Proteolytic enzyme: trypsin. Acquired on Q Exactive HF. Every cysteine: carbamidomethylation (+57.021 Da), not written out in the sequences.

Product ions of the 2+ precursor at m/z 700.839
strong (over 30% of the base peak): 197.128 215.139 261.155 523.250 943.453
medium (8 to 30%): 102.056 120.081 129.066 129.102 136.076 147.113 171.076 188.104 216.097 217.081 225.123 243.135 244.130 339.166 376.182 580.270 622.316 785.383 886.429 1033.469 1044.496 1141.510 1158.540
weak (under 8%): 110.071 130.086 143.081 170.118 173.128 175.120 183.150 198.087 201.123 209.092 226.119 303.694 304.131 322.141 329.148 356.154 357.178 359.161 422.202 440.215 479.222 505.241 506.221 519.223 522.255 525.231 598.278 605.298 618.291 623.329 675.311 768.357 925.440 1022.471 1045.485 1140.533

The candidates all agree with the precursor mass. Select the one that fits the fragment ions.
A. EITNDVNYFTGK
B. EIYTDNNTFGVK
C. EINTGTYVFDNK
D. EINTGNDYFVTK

C.

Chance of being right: 0.99
Assignments:
215.139  a2
523.250  y4
261.155  y2
943.453  y8
129.102  y1-H2O
622.316  y5
376.182  y3
216.097  internal-NT
225.123  b2-H2O
785.383  y6
339.166  b3-H2O
1158.540  y10
1044.496  y9
243.135  b2
188.104  internal-NT-CO
886.429  y7
136.076  Y immonium
147.113  y1
120.081  F immonium
102.056  a1
244.130  y2-NH3
1141.510  y10-NH3
440.215  b4-H2O
198.087  internal-NT-H2O
130.086  y1-NH3
304.131  internal-GTY-H2O
322.141  internal-GTY
357.178  b3
506.221  y4-NH3
598.278  b6-H2O
925.440  y8-H2O
768.357  y6-NH3
605.298  y5-NH3
525.231  internal-YVFD
505.241  y4-H2O